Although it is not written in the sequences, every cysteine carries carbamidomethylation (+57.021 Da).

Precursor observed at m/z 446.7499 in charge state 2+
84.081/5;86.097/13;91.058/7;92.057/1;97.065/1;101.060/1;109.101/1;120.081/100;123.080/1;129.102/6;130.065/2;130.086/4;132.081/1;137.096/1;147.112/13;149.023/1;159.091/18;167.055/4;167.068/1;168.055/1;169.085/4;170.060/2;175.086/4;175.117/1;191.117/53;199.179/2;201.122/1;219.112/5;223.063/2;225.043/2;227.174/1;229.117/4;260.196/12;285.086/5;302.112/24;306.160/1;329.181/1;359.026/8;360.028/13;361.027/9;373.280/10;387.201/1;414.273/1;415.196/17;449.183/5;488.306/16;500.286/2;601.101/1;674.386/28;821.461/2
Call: AFWDLLK
Reliability: 99%
Elemental formula: C45H65N9O10
Mass error: -0.2 ppm
Cleavages seen: 6 of 6
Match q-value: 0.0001
From protein: FNBP1 (MEDL_18823, A0A8S3R946)
Residues: 71-77
Protein's organism: Mytilus edulis
Measured neutral mass: 891.485 Da
Order not shown by the fragments: none
Labelled peaks: [(147.112, "y1"), (260.196, "y2"), (373.280, "y3"), (488.306, "y4"), (674.386, "y5"), (821.461, "y6"), (219.112, "b2"), (129.102, "y1-H2O"), (130.086, "y1-NH3"), (329.181, "y5-NH3^2+"), (191.117, "a2"), (199.179, "internal LL-CO"), (201.122, "internal DL-CO"), (227.174, "internal LL"), (229.117, "internal DL"), (302.112, "internal WD"), (415.196, "internal WDL"), (449.183, "internal FWD"), (84.081, "Imm-K-NH3"), (86.097, "Imm-L/I"), (120.081, "Imm-F"), (159.091, "Imm-W")]

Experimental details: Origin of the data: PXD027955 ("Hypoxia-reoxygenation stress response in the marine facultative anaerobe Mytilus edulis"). This one is from Mytilus edulis. The peptides result from digestion with trypsin. The mass spectrometer was Q Exactive.